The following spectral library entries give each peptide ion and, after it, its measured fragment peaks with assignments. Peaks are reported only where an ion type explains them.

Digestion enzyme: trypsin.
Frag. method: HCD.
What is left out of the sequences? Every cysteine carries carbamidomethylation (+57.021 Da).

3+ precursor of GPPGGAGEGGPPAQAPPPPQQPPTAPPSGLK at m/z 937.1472
155.08	36	b2
167.12	48	int. PP-CO
169.10	33	int. PA
195.11	54	int. PP
212.10	20	int. PGG
226.12	61	int. PQ
252.13	27	b3
266.15	23	int. PPA
297.15	20	int. PAQ
309.15	24	b4
317.22	23	y3
323.17	43	int. PPQ
354.18	36	int. PQQ
367.20	32	int. PPTA
380.19	22	int. PPGGA
394.21	53	int. PPAQ
420.22	29	int. PPPQ
434.25	26	y9^2
437.21	35	b6
451.23	88	int. PPQQ
465.24	22	int. PPAQA
482.77	172	y10^2
501.30	35	y5
517.28	38	int. PPPPQ
548.28	44	int. PPPQQ
580.34	27	y6-H2O
598.35	328	y6
623.28	45	b8
645.33	103	int. PPPPQQ
659.36	22	y13^2
669.39	38	y7
680.30	34	b9
707.89	187	y14^2
719.31	39	b10-H2O
737.32	101	b10
756.41	169	y15^2
804.94	999	y16^2
834.36	23	b11
840.46	61	y17^2
867.49	63	y9
964.54	380	y10
974.46	32	a13
1002.46	70	b13
1037.05	27	y21^2
1075.58	24	y11-NH3
1092.61	29	y11
1130.52	100	b14
1173.56	23	a15
1183.54	72	b15-H2O
1201.55	672	b15
1298.61	64	b16
1317.71	78	y13
1395.65	23	b17
1414.76	111	y14
1511.82	95	y15
1608.87	54	y16
1845.88	63	b21
Confidence: 0.95

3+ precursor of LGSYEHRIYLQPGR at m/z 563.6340
171.11	180	b2
175.12	136	y1
215.12	45	y2-NH3
312.17	111	y3-NH3
329.19	197	y3
422.21	55	b7^2
457.25	83	y4
501.79	49	y8^2
506.93	108	y12^3
525.94	120	y13^3
526.27	141	y13^3 iso1
557.63	140	precursor-H2O^3
561.81	43	y9-NH3^2
570.32	457	y9^2
634.85	241	y10^2
716.38	95	y11^2
716.88	139	y11^2 iso1
733.40	146	y6
759.89	416	y12^2
779.90	78	y13-NH3^2
788.40	885	y13^2
788.91	999	y13^2 iso1
846.48	105	y7
985.56	54	y8-NH3
Confidence: 0.99

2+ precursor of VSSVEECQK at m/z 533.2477
159.11	863	a2
169.10	154	b2-H2O
175.07	48	int. SS
187.11	663	b2
229.12	69	int. VE
256.13	336	b3-H2O
257.16	67	y2-H2O
258.14	118	y2-NH3
259.09	46	int. EE
272.07	49	int. EC-H2O
274.14	101	b3
275.17	101	y2
289.10	104	int. CQ
290.08	70	int. EC
316.15	51	int. SVE
345.21	68	a4
355.20	120	b4-H2O
373.21	39	b4
388.17	28	y6-NH3^2
396.68	50	y6^2
403.18	41	int. SSVE
417.19	36	y3-H2O
418.17	59	y3-NH3
431.19	376	y7-H2O^2
435.20	275	y3
440.20	98	y7^2
445.19	36	int. SVEE
474.71	38	y8-H2O^2
483.71	76	y8^2
502.25	42	b5
524.24	158	precursor-H2O^2
546.23	52	y4-H2O
547.22	31	y4-NH3
564.24	306	y4
675.27	132	y5-H2O
693.29	908	y5
792.35	332	y6
861.38	35	y7-H2O
862.36	36	y7-NH3
879.39	999	y7
948.41	87	y8-H2O
949.40	42	y8-NH3
966.42	814	y8
Confidence: 0.99